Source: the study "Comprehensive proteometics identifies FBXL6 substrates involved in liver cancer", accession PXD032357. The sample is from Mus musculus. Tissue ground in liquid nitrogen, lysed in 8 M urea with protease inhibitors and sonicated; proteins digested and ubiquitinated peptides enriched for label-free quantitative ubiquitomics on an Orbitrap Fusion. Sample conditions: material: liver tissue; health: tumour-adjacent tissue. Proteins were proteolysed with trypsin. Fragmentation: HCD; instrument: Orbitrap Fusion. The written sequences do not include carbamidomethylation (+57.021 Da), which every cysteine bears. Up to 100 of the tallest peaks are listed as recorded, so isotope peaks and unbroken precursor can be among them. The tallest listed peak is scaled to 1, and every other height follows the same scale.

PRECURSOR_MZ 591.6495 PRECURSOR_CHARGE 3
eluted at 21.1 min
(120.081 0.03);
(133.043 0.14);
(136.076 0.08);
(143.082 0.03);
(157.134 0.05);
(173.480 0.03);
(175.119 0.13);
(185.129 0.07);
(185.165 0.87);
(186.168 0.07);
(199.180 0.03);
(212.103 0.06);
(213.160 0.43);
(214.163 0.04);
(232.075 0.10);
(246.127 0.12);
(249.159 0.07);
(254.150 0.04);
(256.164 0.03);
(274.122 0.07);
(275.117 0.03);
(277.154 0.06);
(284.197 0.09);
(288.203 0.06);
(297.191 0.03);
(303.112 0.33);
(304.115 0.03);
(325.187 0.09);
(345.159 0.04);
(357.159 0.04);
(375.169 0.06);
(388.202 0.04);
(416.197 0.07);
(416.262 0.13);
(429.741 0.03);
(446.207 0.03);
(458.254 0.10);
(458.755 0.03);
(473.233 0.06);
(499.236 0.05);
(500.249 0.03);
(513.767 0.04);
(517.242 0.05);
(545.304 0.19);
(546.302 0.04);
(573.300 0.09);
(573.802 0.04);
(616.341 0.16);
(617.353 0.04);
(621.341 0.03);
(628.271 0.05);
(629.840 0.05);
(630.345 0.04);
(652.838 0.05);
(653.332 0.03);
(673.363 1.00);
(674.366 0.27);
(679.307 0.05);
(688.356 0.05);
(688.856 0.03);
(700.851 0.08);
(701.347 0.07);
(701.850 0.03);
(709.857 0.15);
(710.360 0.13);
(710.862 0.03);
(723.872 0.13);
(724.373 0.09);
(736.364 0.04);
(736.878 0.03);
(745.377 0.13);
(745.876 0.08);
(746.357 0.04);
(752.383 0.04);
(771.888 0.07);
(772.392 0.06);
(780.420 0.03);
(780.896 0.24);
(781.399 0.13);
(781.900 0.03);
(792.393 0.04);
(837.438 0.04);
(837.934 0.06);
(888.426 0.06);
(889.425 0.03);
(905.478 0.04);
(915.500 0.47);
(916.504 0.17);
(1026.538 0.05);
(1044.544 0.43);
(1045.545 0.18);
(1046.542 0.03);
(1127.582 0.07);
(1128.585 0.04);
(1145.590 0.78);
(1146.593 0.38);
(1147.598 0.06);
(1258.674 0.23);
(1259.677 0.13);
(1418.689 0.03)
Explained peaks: y(1) +R 175.119 | y(2) +L 288.203 | y(3) +Q 416.262 | y(4) +E 545.304 | y(5) +A 616.341 | y(6) +G 673.363 | y(7) +K(gg) 915.500 | y(7)(2+) 458.254 | y(8) +E 1044.544 | y(9) +T 1145.590 | y(9)(2+) 573.300 | y(10) +L 1258.674 | y(10)(2+) 629.840 | y(11)(2+) +C 709.857 | y(12)(2+) +A 745.377 | y(13)(2+) +A 780.896 | y(14)(2+) +L 837.438 | b(2) +VL 213.160 | b(3) +A 284.197 | y(8)-H2O 1026.538 | y(8)-H2O(2+) 513.767 | y(9)-H2O 1127.582 | y(11)-H2O(2+) 700.851 | y(12)-H2O(2+) 736.364 | y(13)-H2O(2+) 771.888 | a(2) 185.165 | int AA 143.082 | int LA-CO 157.134 | int LA 185.129 | int AC 232.075 | int CL-CO 246.127 | int LAA 256.164 | int CL 274.122 | int AAC 303.112 | int ACL 345.159 | int CLT-H2O 357.159 | int CLT 375.169 | int LAAC 416.197 | int ACLT 446.207 | int TEK(gg) 473.233 | int EK(gg)GA 500.249 | imm(C(cam)) 133.043 | a(2) 13C 186.168 | b(2) 13C 214.163 | int AAC 13C 304.115 | y(7)(2+) 13C 458.755 | y(9)(2+) 13C 573.802 | y(10)(2+) 13C 630.345 | y(6) 13C 674.366 | y(11)-H2O(2+) 13C 701.347 | y(11)-H2O(2+) 13C2 701.850 | y(11)(2+) 13C 710.360 | y(11)(2+) 13C2 710.862 | y(12)(2+) 13C 745.876 | y(13)-H2O(2+) 13C 772.392 | y(13)(2+) 13C 781.399 | y(13)(2+) 13C2 781.900 | y(14)(2+) 13C 837.934 | y(7) 13C 916.504 | y(8) 13C 1045.545 | y(8) 13C2 1046.542 | y(9)-H2O 13C 1128.585 | y(9) 13C 1146.593 | y(9) 13C2 1147.598 | y(10) 13C 1259.677
Top hit: VLAACLTEK(gg)GAEQLR
P(correct): 0.99
PTMs: a diglycine remnant of ubiquitin on K9
Chemical formula: C74H129N23O25S
Precursor error: +0.9 ppm
Share of listed intensity explained: 85%
Cleavages seen: 14 of 14
Measured neutral mass: 1771.927 Da
Order taken from the database: none